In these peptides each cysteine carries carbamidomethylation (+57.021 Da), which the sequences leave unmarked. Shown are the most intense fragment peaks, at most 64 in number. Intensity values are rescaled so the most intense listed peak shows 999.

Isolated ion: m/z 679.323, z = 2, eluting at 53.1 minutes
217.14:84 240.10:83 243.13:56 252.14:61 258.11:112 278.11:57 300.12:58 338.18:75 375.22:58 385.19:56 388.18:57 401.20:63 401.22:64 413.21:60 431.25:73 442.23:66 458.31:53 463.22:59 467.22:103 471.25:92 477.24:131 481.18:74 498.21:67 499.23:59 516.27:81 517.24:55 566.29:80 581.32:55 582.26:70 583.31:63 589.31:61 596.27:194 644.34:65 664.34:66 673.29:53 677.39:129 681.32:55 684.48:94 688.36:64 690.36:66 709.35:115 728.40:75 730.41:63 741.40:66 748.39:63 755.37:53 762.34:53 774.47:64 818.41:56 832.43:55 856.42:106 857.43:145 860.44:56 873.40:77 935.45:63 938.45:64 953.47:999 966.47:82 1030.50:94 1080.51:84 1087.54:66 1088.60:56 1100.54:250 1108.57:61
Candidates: {"EQFPFLEEYR": "almost certain"}
Modified residues: none
Elemental formula: C64H88N14O19
Calculated monoisotopic mass: 1356.6350 Da
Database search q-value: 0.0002
Neutral mass: 1356.631 Da
Residues the ladder does not order: E1-Q2, Y9-R10
Matched peaks:
m/z 240.10: b2-H2O
m/z 258.11: b2
m/z 338.18: y2
m/z 467.22: y3
m/z 477.24: y7++
m/z 596.27: y4
m/z 709.35: y5
m/z 856.42: y6
m/z 873.40: b7-H2O
m/z 953.47: y7
m/z 1100.54: y8

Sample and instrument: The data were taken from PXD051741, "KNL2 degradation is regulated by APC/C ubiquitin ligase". The sample under study is from Arabidopsis thaliana. Proteolysis was carried out with trypsin. Measurements were performed with maXis as the instrument.